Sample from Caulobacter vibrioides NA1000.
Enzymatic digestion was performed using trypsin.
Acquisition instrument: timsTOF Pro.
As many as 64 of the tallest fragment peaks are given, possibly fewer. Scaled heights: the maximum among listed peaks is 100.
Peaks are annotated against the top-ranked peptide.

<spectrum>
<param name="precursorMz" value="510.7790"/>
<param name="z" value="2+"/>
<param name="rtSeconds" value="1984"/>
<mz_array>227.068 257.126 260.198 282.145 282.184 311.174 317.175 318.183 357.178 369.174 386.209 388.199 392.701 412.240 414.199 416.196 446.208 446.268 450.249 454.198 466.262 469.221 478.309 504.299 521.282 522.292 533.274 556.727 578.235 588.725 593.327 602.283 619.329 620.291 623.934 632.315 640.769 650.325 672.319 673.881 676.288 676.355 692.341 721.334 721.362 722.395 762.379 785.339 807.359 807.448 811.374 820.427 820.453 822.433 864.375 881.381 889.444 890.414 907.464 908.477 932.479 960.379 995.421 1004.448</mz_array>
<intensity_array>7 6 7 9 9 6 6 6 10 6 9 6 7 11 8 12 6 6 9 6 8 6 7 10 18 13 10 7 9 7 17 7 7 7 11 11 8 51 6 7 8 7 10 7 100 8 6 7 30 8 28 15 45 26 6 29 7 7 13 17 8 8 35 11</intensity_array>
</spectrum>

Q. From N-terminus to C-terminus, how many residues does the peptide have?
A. A total of 9 residues.

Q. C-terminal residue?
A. Arginine [R].

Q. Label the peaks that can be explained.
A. 450.249 = y3, 521.282 = y4, 650.325 = y5, 721.362 = y6, 820.427 = y7, 907.464 = y8, 632.315 = y5-H2O, 889.444 = y8-H2O, 282.184 = b3-H2O

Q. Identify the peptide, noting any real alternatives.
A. LSVAEAFQR [99%]

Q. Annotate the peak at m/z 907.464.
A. The identity of the m/z 907.464 peak is y8: the last 8 residues (SVAEAFQR), charge 1+.

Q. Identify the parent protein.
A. Lysyl-tRNA synthetase (CCNA_00757, A0A0H3C7Q6), residues 171 to 179.

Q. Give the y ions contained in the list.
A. y3, y4, y5, y6, y7 and y8.